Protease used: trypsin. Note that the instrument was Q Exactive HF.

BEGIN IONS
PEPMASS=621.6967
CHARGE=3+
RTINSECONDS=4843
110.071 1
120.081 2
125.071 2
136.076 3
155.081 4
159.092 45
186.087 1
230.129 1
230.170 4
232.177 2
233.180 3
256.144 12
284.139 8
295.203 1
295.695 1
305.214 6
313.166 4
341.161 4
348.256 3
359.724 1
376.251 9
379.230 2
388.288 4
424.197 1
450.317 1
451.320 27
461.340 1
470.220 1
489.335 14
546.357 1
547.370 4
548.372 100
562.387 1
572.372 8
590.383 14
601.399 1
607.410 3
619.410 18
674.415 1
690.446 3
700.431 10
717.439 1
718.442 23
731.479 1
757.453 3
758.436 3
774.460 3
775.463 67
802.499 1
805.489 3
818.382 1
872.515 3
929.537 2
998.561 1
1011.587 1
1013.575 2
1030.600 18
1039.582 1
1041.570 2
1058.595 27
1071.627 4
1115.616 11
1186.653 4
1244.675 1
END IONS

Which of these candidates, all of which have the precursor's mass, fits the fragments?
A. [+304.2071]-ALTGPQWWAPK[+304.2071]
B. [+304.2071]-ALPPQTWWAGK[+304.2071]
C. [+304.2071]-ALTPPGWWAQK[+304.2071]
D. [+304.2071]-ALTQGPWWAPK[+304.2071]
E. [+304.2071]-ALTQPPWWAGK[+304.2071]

Answer: D

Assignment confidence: near certain, 99%
Ion assignments:
m/z 451.32: y1
m/z 548.37: y2
m/z 619.41: y3
m/z 805.49: y4
m/z 376.25: b1
m/z 489.34: b2
m/z 590.38: b3
m/z 718.44: b4
m/z 775.46: b5
m/z 872.52: b6
m/z 1058.60: b7
m/z 1244.68: b8
m/z 601.40: y3-H2O
m/z 572.37: b3-H2O
m/z 700.43: b4-H2O
m/z 757.45: b5-H2O
m/z 758.44: b5-NH3
m/z 1041.57: b7-NH3
m/z 348.26: a1
m/z 461.34: a2
m/z 562.39: a3
m/z 690.45: a4
m/z 1030.60: a7
m/z 155.08: int. GP
m/z 186.09: int. QG
m/z 256.14: int. PW-CO
m/z 284.14: int. PW
m/z 341.16: int. GPW
m/z 470.22: int. PWW
m/z 159.09: imm. W
m/z 305.21: tag ion